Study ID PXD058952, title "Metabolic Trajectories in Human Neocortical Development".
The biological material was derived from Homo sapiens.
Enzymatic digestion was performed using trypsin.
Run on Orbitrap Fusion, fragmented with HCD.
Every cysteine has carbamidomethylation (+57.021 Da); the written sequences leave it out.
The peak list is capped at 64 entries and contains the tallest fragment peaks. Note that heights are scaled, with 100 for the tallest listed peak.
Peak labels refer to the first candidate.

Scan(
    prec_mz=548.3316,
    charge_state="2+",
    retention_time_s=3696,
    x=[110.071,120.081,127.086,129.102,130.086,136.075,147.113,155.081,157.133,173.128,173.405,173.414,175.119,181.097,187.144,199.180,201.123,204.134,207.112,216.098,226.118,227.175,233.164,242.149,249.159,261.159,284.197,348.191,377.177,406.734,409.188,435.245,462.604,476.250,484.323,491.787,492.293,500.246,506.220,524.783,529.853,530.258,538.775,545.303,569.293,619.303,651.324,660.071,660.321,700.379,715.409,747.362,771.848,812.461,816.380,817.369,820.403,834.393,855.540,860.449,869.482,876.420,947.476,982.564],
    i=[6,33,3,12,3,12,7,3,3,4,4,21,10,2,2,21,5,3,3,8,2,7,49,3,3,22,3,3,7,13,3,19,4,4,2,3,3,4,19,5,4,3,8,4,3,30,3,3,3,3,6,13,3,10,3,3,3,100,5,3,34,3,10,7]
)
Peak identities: 129.102 y1-H2O, 130.086 y1-NH3, 147.113 y1, 199.180 a2, 204.134 y2, 227.175 b2, 284.197 b3, 406.734 y8²⁺, 435.245 y9²⁺, 491.787 y10²⁺, 492.293 y10²⁺ 13C, 545.303 y5, 715.409 y7, 812.461 y8, 869.482 y9, 982.564 y10
Candidates:
- ILGPGLNK(+27.99)AGK	85%
PTMs: formylation on K8; Calculated mass: 1094.6448 Da; Precursor mass error: +3.5 ppm; Matched intensity: 25%; Protein: Large ribosomal subunit protein uL1 (RPL10A, P62906); Species: Homo sapiens; Precursor neutral mass: 1094.649 Da